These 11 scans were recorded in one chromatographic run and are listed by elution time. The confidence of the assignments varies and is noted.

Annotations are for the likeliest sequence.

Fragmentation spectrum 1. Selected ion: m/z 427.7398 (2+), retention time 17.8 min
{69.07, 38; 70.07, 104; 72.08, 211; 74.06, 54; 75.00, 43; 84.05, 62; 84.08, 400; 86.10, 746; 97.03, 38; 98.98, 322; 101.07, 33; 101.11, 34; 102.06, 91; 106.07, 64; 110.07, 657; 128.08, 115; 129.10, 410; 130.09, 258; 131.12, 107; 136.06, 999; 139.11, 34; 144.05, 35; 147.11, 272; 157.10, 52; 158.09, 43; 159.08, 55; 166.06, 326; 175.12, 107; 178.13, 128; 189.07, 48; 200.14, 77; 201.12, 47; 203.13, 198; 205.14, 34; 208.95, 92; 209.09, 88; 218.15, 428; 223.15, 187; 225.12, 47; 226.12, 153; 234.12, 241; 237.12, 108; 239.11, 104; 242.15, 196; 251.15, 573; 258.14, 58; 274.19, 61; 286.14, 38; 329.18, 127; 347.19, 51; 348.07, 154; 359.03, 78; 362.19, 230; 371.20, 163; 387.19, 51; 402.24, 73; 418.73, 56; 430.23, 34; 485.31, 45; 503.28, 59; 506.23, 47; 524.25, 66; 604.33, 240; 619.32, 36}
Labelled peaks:
m/z 72.08: Imm-V
m/z 74.06: Imm-T
m/z 84.05: Imm-E-H2O
m/z 84.08: Imm-K-NH3
m/z 86.10: Imm-L/I
m/z 101.11: Imm-K
m/z 102.06: Imm-E
m/z 110.07: Imm-H
m/z 129.10: y1-H2O
m/z 130.09: y1-NH3
m/z 147.11: y1
m/z 157.10: internal GV
m/z 159.08: internal TG
m/z 200.14: y2-H2O
m/z 201.12: y2-NH3
m/z 218.15: y2
m/z 223.15: a2
m/z 239.11: internal HT
m/z 251.15: b2
m/z 258.14: internal TGV
m/z 286.14: internal GVE
m/z 329.18: y3-H2O
m/z 347.19: y3
m/z 362.19: y7-H2O^2
m/z 371.20: y7^2
m/z 387.19: internal TGVE
m/z 418.73: precursor-H2O^2
m/z 503.28: y5
m/z 604.33: y6
m/z 619.32: b6-H2O
Sequences that fit:
1. LHTGVEAK, 90%
Modified residues: none; Theoretical neutral mass: 853.4658 Da; Backbone bonds with an ion: 6 of 7; Source protein: Large ribosomal subunit protein bL9 (rplI, A0R7F6); Protein's organism: Mycolicibacterium smegmatis; Measured neutral mass: 853.465 Da

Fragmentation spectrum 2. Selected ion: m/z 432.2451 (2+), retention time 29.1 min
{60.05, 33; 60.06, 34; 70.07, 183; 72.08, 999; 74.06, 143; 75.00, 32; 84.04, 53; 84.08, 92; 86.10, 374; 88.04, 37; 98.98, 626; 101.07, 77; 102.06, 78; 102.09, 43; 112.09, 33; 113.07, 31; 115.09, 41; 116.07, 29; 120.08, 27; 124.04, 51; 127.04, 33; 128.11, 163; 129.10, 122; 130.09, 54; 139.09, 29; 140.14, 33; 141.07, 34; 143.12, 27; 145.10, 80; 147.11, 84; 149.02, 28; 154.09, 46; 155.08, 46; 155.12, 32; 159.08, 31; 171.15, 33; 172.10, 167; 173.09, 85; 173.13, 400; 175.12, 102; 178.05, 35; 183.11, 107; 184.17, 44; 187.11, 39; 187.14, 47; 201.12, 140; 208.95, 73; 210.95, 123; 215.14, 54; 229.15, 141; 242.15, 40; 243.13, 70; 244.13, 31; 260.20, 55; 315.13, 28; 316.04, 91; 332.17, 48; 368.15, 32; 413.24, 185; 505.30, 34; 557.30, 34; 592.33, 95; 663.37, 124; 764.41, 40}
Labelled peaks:
m/z 60.05: Imm-S
m/z 72.08: Imm-V
m/z 74.06: Imm-T
m/z 84.08: Imm-K-NH3
m/z 86.10: Imm-L/I
m/z 129.10: y1-H2O
m/z 130.09: y1-NH3
m/z 147.11: y1
m/z 173.13: a2
m/z 183.11: b2-H2O
m/z 201.12: b2
m/z 260.20: y2
m/z 505.30: y5
m/z 592.33: y6
m/z 663.37: y7
m/z 764.41: y8
Sequences that fit:
1. VTASGSTLK, 95%
Modified residues: none; Theoretical neutral mass: 862.4760 Da; Backbone bonds with an ion: 6 of 8; Measured neutral mass: 862.476 Da

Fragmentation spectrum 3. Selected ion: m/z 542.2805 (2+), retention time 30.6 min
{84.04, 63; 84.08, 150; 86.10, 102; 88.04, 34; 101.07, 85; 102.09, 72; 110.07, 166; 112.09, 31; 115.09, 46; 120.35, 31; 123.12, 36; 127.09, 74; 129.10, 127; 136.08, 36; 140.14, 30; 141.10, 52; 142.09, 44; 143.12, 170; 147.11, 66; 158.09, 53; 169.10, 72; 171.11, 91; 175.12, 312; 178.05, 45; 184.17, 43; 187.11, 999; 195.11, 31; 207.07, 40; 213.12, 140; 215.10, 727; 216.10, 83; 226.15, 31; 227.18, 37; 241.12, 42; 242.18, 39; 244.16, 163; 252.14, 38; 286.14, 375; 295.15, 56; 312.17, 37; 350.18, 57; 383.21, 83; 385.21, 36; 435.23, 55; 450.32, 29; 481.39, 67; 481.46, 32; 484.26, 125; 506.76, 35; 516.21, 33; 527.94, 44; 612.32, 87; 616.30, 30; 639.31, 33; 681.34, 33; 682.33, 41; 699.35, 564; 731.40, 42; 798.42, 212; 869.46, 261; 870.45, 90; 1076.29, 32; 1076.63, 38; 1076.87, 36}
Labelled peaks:
m/z 84.04: Imm-Q-NH3
m/z 88.04: a1
m/z 101.07: Imm-Q
m/z 110.07: Imm-H
m/z 112.09: Imm-R-NH3
m/z 143.12: internal VA-CO
m/z 158.09: y1-NH3
m/z 171.11: internal VA
m/z 175.12: y1
m/z 187.11: a2
m/z 215.10: b2
m/z 286.14: b3
m/z 295.15: y2-NH3
m/z 312.17: y2
m/z 350.18: y6^2
m/z 383.21: y3
m/z 435.23: y8^2
m/z 484.26: y4
m/z 612.32: y5
m/z 681.34: y6-H2O
m/z 682.33: y6-NH3
m/z 699.35: y6
m/z 798.42: y7
m/z 869.46: y8
Sequences that fit:
1. DVAVSQTAHR, 99%
Modified residues: none; Theoretical neutral mass: 1082.5469 Da; Backbone bonds with an ion: 8 of 9; Source protein: Diaminopimelate decarboxylase (lysA, Q9X5M1); Protein's organism: Mycolicibacterium smegmatis; Measured neutral mass: 1082.546 Da

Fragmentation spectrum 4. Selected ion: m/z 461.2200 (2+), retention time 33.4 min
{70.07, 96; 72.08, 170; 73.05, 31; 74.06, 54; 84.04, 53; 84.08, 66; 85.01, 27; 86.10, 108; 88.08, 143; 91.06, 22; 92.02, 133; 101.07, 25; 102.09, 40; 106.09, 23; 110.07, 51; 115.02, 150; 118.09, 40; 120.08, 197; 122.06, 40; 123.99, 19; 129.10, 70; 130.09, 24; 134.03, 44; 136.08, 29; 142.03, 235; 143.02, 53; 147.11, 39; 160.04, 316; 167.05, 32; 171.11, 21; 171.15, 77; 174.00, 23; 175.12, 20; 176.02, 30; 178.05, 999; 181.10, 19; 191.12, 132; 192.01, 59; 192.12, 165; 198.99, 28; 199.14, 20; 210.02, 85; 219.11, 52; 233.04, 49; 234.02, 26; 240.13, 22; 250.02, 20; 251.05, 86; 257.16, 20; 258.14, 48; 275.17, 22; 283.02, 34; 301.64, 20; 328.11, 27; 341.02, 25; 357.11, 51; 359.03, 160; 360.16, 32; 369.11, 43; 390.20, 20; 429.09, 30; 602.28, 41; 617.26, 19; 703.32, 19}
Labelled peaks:
m/z 70.07: Imm-P
m/z 74.06: Imm-T
m/z 84.04: Imm-Q-NH3
m/z 84.08: Imm-K-NH3
m/z 101.07: Imm-Q
m/z 120.08: Imm-F
m/z 129.10: y1-H2O
m/z 130.09: y1-NH3
m/z 147.11: y1
m/z 191.12: a2
m/z 219.11: b2
m/z 257.16: y2-H2O
m/z 258.14: y2-NH3
m/z 275.17: y2
m/z 301.64: y5^2
m/z 390.20: y3
m/z 602.28: y5
Sequences that fit:
1. AFTPDDQK, 85%
Modified residues: none; Theoretical neutral mass: 920.4240 Da; Backbone bonds with an ion: 5 of 7; Measured neutral mass: 920.425 Da

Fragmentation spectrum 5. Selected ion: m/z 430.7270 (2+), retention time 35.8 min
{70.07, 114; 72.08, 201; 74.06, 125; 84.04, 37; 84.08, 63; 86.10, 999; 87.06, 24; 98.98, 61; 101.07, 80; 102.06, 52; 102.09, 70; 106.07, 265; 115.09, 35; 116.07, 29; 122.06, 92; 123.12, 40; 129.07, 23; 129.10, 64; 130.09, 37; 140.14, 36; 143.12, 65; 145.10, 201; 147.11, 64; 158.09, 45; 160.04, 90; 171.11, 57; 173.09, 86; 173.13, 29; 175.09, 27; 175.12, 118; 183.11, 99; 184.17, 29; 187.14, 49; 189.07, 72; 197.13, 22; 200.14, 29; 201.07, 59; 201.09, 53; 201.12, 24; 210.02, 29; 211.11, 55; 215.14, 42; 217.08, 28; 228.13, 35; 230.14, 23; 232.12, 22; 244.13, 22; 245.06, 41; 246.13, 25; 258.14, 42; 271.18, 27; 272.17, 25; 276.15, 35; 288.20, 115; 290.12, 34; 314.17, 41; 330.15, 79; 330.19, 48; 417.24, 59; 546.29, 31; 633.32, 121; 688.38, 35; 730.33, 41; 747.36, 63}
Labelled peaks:
m/z 84.04: Imm-E-H2O
m/z 86.10: Imm-L/I
m/z 87.06: Imm-N
m/z 102.06: Imm-E
m/z 158.09: y1-NH3
m/z 175.12: y1
m/z 200.14: a2
m/z 211.11: b2-NH3
m/z 228.13: b2
m/z 271.18: y2-NH3
m/z 288.20: y2
m/z 417.24: y3
m/z 546.29: y4
m/z 633.32: y5
m/z 730.33: y6-NH3
m/z 747.36: y6
Sequences that fit:
1. LNSEELR, 95%
Modified residues: none; Theoretical neutral mass: 859.4399 Da; Backbone bonds with an ion: 6 of 6; Source protein: HBHA-like protein (MSMEG_0919, Q3I5Q7); Protein's organism: Mycolicibacterium smegmatis; Measured neutral mass: 859.439 Da

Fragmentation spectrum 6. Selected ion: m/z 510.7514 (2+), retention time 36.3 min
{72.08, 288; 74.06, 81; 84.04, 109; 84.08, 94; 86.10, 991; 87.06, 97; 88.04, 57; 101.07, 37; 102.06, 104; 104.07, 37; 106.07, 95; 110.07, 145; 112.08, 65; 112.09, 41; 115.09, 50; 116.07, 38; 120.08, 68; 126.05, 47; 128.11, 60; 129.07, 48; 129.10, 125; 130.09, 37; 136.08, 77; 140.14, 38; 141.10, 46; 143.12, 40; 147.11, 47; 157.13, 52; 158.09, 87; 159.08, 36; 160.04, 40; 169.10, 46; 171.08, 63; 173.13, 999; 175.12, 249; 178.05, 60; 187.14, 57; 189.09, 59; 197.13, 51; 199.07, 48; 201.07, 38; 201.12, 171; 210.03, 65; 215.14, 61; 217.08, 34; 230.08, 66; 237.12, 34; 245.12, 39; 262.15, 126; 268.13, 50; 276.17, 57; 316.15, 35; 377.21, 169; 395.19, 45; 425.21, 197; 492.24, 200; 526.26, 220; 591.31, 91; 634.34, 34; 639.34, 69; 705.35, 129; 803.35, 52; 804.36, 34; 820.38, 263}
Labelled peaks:
m/z 72.08: Imm-V
m/z 74.06: Imm-T
m/z 86.10: Imm-L/I
m/z 87.06: Imm-N
m/z 88.04: Imm-D
m/z 112.09: Imm-R-NH3
m/z 158.09: y1-NH3
m/z 173.13: a2
m/z 175.12: y1
m/z 189.09: internal DT-CO
m/z 199.07: internal DT-H2O
m/z 201.12: b2
m/z 217.08: internal DT
m/z 230.08: internal DN
m/z 276.17: y2
m/z 316.15: b3
m/z 377.21: y3
m/z 492.24: y4
m/z 591.31: y5
m/z 705.35: y6
m/z 803.35: y7-NH3
m/z 820.38: y7
Sequences that fit:
1. SLDNVDTTR, 98%
Modified residues: none; Theoretical neutral mass: 1019.4884 Da; Backbone bonds with an ion: 7 of 8; Source protein: Alpha/beta hydrolase (MSMEG_4450, A0R0N6); Protein's organism: Mycolicibacterium smegmatis; Measured neutral mass: 1019.488 Da

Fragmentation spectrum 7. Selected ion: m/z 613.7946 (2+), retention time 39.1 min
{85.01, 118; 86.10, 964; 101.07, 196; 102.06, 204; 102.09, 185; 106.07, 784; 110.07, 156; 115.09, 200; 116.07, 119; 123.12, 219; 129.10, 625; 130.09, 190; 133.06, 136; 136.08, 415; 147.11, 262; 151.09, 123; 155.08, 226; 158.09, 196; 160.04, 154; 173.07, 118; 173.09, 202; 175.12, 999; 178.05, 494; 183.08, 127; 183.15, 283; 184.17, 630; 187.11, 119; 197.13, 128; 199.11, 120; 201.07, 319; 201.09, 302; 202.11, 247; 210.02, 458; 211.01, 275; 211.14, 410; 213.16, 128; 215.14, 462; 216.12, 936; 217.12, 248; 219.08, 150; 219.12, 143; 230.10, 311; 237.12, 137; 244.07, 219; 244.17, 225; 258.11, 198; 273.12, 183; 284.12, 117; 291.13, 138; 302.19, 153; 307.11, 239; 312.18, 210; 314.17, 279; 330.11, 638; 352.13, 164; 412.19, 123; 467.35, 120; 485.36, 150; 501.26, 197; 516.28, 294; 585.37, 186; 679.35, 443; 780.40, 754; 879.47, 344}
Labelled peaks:
m/z 101.07: Imm-Q
m/z 102.06: a1
m/z 136.08: Imm-Y
m/z 158.09: y1-NH3
m/z 173.09: a2
m/z 175.12: y1
m/z 183.08: b2-H2O
m/z 201.09: b2
m/z 284.12: b3-CH4SO
m/z 330.11: b3-H2O
m/z 516.28: y5
m/z 679.35: y6
m/z 780.40: y7
m/z 879.47: y8
Sequences that fit:
1. EAM(+15.99)VTYGQGVR, 95%
Modified residues: oxidation on M3; Theoretical neutral mass: 1225.5761 Da; Backbone bonds with an ion: 6 of 10; Source protein: Transcriptional regulator, MarR family protein (MSMEG_6361, A0R5Y7); Protein's organism: Mycolicibacterium smegmatis; Measured neutral mass: 1225.575 Da

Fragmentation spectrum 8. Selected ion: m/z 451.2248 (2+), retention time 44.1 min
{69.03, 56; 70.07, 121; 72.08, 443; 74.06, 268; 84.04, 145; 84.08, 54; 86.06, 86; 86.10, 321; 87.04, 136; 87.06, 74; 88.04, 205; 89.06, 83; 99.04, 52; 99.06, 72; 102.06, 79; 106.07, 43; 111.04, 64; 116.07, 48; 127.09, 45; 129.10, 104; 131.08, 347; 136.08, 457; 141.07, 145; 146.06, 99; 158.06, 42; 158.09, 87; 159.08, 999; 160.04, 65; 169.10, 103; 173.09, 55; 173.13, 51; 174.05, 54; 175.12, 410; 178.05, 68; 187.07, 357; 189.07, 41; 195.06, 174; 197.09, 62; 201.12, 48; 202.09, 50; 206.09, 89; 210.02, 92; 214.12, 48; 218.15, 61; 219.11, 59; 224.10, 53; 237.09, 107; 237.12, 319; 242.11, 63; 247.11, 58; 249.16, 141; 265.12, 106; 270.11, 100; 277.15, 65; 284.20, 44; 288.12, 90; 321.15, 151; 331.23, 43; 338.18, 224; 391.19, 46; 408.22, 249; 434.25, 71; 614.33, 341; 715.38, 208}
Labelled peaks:
m/z 74.06: Imm-T
m/z 86.10: Imm-L/I
m/z 88.04: a1
m/z 136.08: Imm-Y
m/z 158.09: y1-NH3
m/z 159.08: a2
m/z 173.09: internal AT
m/z 175.12: y1
m/z 187.07: b2
m/z 237.12: internal TY-CO
m/z 247.11: internal TY-H2O
m/z 249.16: internal YL-CO
m/z 265.12: internal TY
m/z 270.11: b3-H2O
m/z 277.15: internal YL
m/z 288.12: b3
m/z 321.15: y2-NH3
m/z 338.18: y2
m/z 614.33: y4
m/z 715.38: y5
Sequences that fit:
1. DATYLYR, 30%
Measured neutral mass: 900.435 Da

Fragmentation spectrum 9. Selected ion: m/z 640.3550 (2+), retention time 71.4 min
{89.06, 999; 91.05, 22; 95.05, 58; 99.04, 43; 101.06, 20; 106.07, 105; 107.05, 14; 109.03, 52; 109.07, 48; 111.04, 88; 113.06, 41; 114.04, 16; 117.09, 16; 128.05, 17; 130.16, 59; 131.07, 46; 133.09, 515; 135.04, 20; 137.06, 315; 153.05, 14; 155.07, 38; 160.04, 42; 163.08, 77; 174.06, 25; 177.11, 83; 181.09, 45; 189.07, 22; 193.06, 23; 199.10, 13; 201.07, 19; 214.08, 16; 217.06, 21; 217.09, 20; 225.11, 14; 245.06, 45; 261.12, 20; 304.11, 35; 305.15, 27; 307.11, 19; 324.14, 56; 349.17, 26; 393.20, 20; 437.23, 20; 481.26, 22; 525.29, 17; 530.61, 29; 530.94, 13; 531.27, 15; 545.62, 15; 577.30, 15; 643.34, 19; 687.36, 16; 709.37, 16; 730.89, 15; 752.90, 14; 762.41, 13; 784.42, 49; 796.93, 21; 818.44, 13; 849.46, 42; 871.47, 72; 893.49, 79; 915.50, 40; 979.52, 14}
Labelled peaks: none made
Sequences that fit: not identified
Measured neutral mass: 1278.695 Da

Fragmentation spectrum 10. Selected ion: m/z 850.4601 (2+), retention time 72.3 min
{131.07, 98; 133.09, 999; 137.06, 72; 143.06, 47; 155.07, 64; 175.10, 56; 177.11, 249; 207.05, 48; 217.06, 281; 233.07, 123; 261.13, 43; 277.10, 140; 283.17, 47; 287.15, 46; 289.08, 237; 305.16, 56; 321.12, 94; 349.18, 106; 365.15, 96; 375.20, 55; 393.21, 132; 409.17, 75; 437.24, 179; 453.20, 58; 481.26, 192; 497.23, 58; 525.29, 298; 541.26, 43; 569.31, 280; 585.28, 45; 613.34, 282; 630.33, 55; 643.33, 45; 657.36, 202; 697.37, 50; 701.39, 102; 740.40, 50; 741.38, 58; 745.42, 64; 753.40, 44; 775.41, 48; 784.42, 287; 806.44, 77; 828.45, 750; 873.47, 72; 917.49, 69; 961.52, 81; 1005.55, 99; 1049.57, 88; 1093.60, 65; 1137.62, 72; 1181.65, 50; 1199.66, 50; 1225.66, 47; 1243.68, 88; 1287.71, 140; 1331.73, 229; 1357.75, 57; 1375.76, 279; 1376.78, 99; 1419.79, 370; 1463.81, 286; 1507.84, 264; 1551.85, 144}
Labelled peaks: none made
Sequences that fit: no peptide assigned
Measured neutral mass: 1698.906 Da

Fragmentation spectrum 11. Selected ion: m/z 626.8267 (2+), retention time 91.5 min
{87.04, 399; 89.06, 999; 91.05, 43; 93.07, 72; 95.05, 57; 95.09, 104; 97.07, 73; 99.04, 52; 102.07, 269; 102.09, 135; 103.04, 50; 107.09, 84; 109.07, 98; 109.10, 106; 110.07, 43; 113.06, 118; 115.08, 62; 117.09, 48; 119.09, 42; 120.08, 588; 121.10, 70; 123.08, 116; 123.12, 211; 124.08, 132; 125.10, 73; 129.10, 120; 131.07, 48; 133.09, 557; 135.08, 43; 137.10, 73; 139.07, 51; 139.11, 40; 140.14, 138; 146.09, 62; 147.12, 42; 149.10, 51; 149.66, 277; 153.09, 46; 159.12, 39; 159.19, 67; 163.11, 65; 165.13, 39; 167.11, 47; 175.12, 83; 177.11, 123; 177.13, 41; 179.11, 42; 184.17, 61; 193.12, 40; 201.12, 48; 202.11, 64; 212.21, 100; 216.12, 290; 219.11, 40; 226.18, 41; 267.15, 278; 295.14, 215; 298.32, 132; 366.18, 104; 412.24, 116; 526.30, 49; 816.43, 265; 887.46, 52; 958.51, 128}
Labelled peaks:
m/z 120.08: Imm-F
m/z 175.12: y1
m/z 267.15: a2
m/z 295.14: b2
m/z 366.18: b3
m/z 816.43: y7
m/z 887.46: y8
m/z 958.51: y9
Sequences that fit:
1. FFAAPGTWTVR, 60%
Measured neutral mass: 1251.639 Da

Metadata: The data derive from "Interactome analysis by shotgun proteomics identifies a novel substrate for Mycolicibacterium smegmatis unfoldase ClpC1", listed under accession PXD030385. The sample was prepared from Mycolicibacterium smegmatis MC2 155. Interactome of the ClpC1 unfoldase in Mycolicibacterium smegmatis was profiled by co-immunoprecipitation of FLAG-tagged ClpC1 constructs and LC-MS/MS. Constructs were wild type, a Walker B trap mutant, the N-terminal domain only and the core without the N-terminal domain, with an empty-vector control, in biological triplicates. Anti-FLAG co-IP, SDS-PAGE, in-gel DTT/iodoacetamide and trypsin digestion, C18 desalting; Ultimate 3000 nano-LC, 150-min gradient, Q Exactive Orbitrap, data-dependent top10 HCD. Recorded for this sample: strain: MC2155; treatment: anti-FLAG co-immunoprecipitation. enzyme=trypsin. The instrument was Q Exactive.